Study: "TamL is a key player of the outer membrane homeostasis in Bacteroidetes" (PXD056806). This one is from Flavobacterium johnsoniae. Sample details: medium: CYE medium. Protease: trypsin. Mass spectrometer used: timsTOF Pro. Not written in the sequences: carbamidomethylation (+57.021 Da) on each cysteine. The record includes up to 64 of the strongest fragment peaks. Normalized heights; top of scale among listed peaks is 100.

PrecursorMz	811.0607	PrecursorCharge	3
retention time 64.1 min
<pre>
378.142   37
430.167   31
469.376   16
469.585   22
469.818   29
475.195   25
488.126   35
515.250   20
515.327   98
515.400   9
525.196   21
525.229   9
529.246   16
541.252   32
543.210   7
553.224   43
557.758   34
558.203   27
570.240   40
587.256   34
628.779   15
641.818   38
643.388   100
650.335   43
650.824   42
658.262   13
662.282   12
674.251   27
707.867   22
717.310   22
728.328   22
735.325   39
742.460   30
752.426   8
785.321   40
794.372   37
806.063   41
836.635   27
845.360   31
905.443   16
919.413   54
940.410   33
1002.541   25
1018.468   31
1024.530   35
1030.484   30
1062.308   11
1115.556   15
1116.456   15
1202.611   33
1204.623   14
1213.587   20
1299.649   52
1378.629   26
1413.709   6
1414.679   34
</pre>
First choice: QQMAQFGQVNPSDEEVQGIVAR - 90%
Modifications: none
Explained intensity: 38%
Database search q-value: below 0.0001
Protein's organism: Flavobacterium johnsoniae
What each peak is: 515.327 -> y5, 558.203 -> internal PSDEE, 570.240 -> b5-NH3, 587.256 -> b5, 641.818 -> y12-NH3++, 643.388 -> y6, 650.335 -> y12++, 717.310 -> b6-NH3, 742.460 -> y7, 919.413 -> b8, 1018.468 -> b9, 1115.556 -> y10, 1202.611 -> y11, 1299.649 -> y12, 1413.709 -> y13